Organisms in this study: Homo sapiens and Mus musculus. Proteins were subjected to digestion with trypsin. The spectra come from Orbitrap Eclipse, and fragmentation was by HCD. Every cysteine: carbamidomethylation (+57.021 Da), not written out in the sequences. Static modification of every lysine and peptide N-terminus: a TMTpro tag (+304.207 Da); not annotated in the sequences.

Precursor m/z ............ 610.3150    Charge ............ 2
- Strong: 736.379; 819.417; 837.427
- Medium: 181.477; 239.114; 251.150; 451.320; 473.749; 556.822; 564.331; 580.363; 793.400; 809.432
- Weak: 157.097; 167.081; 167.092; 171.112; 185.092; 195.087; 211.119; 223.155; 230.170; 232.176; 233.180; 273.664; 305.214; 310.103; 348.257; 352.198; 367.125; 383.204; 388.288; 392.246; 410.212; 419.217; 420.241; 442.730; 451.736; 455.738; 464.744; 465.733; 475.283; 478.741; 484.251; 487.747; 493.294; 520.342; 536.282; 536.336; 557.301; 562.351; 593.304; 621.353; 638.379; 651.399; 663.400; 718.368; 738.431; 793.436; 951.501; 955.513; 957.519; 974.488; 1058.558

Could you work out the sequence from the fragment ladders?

From precursor m/z 610.3150 and charge 2+, the neutral mass comes to 1218.615 Da.

The b series goes from the N-terminus, and its starting value is a proton (1.007):
b1 392.246: +391.239 = S with the terminal +304.21
b2 493.294: +101.048 = T
b3 564.331: +71.037 = A
b4 621.353: +57.022 = G
b5 736.379: +115.026 = D
b6 837.427: +101.048 = T
b7 974.488: +137.061 = H
Between the last b ion and the whole peptide (MH+ - H2O): 227.12 = a gap, perhaps A + R, or L/I + N, or Q + V

Sequence with mass gaps: STAGDTH<gap 227.12>.

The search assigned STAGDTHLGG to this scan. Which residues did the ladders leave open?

LGG accounts for the 227.12 gap (calc. 227.127).
Its calculated mass is 1218.617 Da, and the precursor gives 1218.615.

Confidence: secure, 99%
Marked peaks: 736.38 b5+, 837.43 b6+, 819.42 b6-H2O+, 564.33 b3+, 239.11 internal-TH, 809.43 a6+, 251.15 internal-HL, 493.29 b2+, 487.75 b7++, 621.35 b4+, 392.25 b1+, 305.21 whole tag, 223.16 internal-HL-CO, 352.20 internal-THL, 211.12 internal-TH-CO, 383.20 y4+, 478.74 b7-H2O++, 484.25 y5+, 536.34 a3+, 974.49 b7+, 718.37 b5-H2O+, 171.11 internal-LG, 475.28 b2-H2O+